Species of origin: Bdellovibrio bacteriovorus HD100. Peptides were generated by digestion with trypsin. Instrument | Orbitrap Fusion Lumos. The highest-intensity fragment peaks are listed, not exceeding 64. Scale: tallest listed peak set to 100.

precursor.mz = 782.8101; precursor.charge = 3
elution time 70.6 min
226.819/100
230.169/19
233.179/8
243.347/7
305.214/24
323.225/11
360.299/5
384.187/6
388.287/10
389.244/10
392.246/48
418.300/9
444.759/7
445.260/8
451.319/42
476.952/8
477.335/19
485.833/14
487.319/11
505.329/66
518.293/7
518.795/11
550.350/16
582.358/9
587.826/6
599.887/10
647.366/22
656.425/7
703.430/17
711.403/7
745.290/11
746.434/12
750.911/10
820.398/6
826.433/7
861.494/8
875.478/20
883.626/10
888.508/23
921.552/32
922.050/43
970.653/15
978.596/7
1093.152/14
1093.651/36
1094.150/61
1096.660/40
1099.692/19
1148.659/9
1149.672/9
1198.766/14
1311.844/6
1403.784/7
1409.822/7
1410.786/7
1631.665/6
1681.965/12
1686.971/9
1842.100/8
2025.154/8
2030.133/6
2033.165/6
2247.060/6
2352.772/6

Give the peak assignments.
{"y1 +K[+304.2071]": 451.319, "y2 +K[+304.2071]": 883.626, "y3 +S": 970.653, "y3^2": 485.833, "y4 +E": 1099.692, "y4^2": 550.350, "y5 +V": 1198.766, "y5^2": 599.887, "y6 +L": 1311.844, "y6^2": 656.425, "y11": 1842.100, "y11^2": 921.552, "b1 +[+304.2071]-S": 392.246, "b2 +I": 505.329, "b4 +PT": 703.430, "b6 +GQ": 888.508, "b8 +FL": 1148.659, "b2-H2O": 487.319, "a2": 477.335, "int(PTGQ)": 384.187, "cleaved tag": 305.214, "y11^2+i": 922.050, "b8+i": 1149.672}

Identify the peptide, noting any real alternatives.
[+304.2071]-SIPTGQFLVESK[+304.2071]K[+304.2071]
Confidence: firm
Not ruled out: none

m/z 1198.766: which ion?
The ion at m/z 1198.766 is y5, corresponding to the last 5 residues (VESKK), charge 1+.

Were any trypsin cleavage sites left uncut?
1, namely after K12.

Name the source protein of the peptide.
Uncharacterized protein (Bd3604, Q6MHE5), residues 310 to 322.